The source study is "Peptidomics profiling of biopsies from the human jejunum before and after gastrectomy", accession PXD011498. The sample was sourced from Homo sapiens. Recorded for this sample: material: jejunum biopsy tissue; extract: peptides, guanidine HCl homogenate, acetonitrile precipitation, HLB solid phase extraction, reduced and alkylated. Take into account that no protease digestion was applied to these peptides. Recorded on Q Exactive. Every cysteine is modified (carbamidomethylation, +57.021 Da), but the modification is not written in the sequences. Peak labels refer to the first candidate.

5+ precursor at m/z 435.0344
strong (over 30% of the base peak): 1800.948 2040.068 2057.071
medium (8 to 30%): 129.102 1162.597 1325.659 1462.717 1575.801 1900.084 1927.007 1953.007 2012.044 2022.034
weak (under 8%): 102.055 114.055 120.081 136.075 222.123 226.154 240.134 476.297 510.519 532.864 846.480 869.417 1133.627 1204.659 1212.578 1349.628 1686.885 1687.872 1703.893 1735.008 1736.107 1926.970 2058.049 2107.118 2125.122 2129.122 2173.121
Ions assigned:
| m/z | ion |
|---|---|
| 102.055 | immonium E |
| 114.055 | b(1)+ |
| 136.075 | immonium Y |
| 226.154 | int KP |
| 476.297 | int PKLH |
| 846.480 | b(7)+ |
| 1162.597 | y(10)+ |
| 1325.659 | y(11)+ |
| 1462.717 | y(12)+ |
| 1575.801 | y(13)+ |
| 1703.893 | y(14)+ |
| 1800.948 | y(15)+ |
| 1953.007 | b(16)+ |
| 2022.034 | b(17)-H2O+ |
Assignment: [Acetyl]-AEKPKLHYSNIRGRMESI - 99%
Intensity explained: 37% | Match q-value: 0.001 | Source protein: Glutathione S-transferase A2 (GSTA2, P09210) | Species: Homo sapiens | Measured neutral mass: 2170.136 Da